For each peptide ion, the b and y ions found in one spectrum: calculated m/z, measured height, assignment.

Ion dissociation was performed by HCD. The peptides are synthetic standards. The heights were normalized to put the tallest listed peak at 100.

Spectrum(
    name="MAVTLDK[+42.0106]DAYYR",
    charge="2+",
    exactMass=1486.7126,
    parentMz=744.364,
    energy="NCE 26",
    moz=[175.119, 203.085, 302.153, 338.182, 403.201, 501.246, 543.267, 572.283, 593.791, 631.312, 643.325, 857.415, 972.442, 1085.526, 1186.574, 1285.642, 1356.679],
    intensity=[7, 60, 36, 13, 15, 11, 15, 17, 19, 2, 19, 29, 87, 60, 100, 21, 8],
    label=["y1", "b2", "b3", "y2", "b4", "y3", "y8++", "y4", "y9++", "b6", "y10++", "y6", "y7", "y8", "y9", "y10", "y11"]
)

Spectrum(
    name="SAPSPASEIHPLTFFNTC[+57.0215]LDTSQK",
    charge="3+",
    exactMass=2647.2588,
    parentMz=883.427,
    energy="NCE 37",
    moz=[147.113, 159.076, 256.129, 275.171, 343.161, 362.203, 426.200, 440.214, 463.251, 578.278, 691.362, 836.406, 851.393, 904.935, 952.440, 1066.483, 1069.515, 1105.033, 1153.560, 1197.076, 1213.552, 1360.620, 1461.668, 1574.752, 1671.805, 1808.864],
    intensity=[28, 44, 53, 24, 12, 57, 5, 7, 100, 59, 43, 7, 49, 7, 41, 41, 6, 3, 16, 3, 30, 20, 19, 8, 50, 7],
    label=["y1", "b2", "b3", "y2", "b4", "y3", "y7++", "b5", "y4", "y5", "y6", "y14++", "y7", "y15++", "y8", "y9", "y18++", "y19++", "y20++", "y21++", "y10", "y11", "y12", "y13", "y14", "y15"]
)

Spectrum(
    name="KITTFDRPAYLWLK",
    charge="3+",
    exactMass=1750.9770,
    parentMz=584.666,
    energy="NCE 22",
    moz=[147.113, 242.186, 260.197, 343.234, 431.743, 446.276, 523.811, 581.324, 597.319, 653.861, 654.859, 705.382, 706.377, 746.901, 755.906, 803.443, 812.448, 890.513],
    intensity=[8, 8, 3, 2, 4, 1, 6, 2, 1, 5, 4, 10, 4, 10, 100, 12, 70, 3],
    label=["y1", "b2", "y2", "b3", "b7++", "y3", "y8++", "y9++", "b10++", "b11++", "y10++", "y11++", "b6", "b12++", "y12++", "b13++", "y13++", "y7"]
)

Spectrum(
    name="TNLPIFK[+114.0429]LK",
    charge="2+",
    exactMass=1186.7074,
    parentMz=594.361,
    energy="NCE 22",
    moz=[147.113, 216.098, 260.197, 329.182, 426.235, 430.274, 486.816, 502.335, 539.319, 543.837, 649.403, 686.387, 762.487, 859.540, 928.525, 972.624, 1041.609],
    intensity=[3, 79, 3, 50, 2, 15, 20, 3, 2, 1, 6, 1, 4, 100, 1, 12, 2],
    label=["y1", "b2", "y2", "b3", "b4", "y6++", "y7++", "y3", "b5", "y8++", "y4", "b6", "y5", "y6", "b7", "y7", "b8"]
)

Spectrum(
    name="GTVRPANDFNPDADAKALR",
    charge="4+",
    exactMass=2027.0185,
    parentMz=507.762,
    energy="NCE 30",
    moz=[159.076, 175.119, 258.145, 279.690, 319.510, 348.693, 372.722, 406.206, 414.246, 430.235, 478.762, 487.335, 535.783, 536.762, 558.372, 582.336, 585.289, 590.968, 609.317, 618.643, 623.990, 666.831, 673.399, 696.379, 744.436, 811.406, 859.463, 956.516, 958.474, 1072.517],
    intensity=[12, 1, 1, 6, 11, 4, 5, 8, 8, 5, 100, 8, 31, 4, 13, 8, 3, 5, 7, 4, 10, 4, 13, 10, 19, 37, 11, 14, 7, 3],
    label=["b2", "y1", "b3", "y5++", "y9+++", "b7++", "y7++", "b8++", "b4", "y8++", "y9++", "y4", "y10++", "b10++", "y5", "b6", "b11++", "y16+++", "y11++", "b18+++", "y17+++", "y12++", "y6", "b7", "y7", "b8", "y8", "y9", "b9", "b10"]
)

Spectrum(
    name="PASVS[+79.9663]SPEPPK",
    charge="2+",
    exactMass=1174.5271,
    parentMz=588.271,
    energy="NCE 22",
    moz=[147.113, 169.097, 244.166, 256.129, 341.218, 355.198, 654.346, 821.344, 835.323, 920.412, 1007.445, 1078.482],
    intensity=[11, 43, 15, 13, 100, 11, 19, 19, 57, 8, 51, 18],
    label=["y1", "b2", "y2", "b3", "y3", "b4", "y6", "y7", "b8", "y8", "y9", "y10"]
)

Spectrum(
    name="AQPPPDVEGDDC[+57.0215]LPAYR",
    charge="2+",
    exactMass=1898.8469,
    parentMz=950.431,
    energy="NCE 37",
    moz=[175.119, 200.103, 338.182, 394.208, 506.272, 619.356, 647.790, 753.830, 779.387, 802.357, 850.883, 894.414, 1009.441, 1066.462, 1195.505, 1294.573, 1409.600, 1506.653, 1603.706, 1700.758],
    intensity=[11, 14, 2, 1, 28, 5, 1, 14, 31, 100, 13, 24, 5, 30, 24, 21, 13, 35, 9, 4],
    label=["y1", "b2", "y2", "b4", "y4", "y5", "y11++", "y13++", "y6", "y14++", "y15++", "y7", "y8", "y9", "y10", "y11", "y12", "y13", "y14", "y15"]
)

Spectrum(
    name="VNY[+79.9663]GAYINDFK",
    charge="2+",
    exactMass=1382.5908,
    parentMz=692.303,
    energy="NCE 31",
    moz=[147.113, 214.119, 294.181, 409.208, 457.148, 514.170, 523.251, 585.207, 585.747, 636.335, 642.768, 748.270, 799.398, 861.354, 870.436, 927.457, 1170.487, 1284.530],
    intensity=[21, 62, 61, 21, 41, 9, 77, 12, 1, 58, 25, 9, 73, 1, 25, 100, 79, 19],
    label=["y1", "b2", "y2", "y3", "b3", "b4", "y4", "b5", "y9++", "y5", "y10++", "b6", "y6", "b7", "y7", "y8", "y9", "y10"]
)

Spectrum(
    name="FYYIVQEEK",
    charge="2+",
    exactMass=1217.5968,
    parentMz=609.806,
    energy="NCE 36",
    moz=[147.113, 276.155, 311.139, 405.198, 474.202, 533.257, 632.325, 745.409, 908.472, 1071.536],
    intensity=[18, 37, 99, 40, 17, 50, 100, 51, 75, 10],
    label=["y1", "y2", "b2", "y3", "b3", "y4", "y5", "y6", "y7", "y8"]
)

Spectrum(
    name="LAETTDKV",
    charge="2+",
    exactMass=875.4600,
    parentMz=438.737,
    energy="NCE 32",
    moz=[118.086, 185.128, 231.632, 246.181, 282.155, 314.171, 361.208, 415.219, 462.256, 563.304, 631.293, 692.346, 763.383],
    intensity=[6, 100, 2, 64, 2, 8, 37, 2, 38, 61, 2, 67, 89],
    label=["y1", "b2", "y4++", "y2", "y5++", "b3", "y3", "b4", "y4", "y5", "b6", "y6", "y7"]
)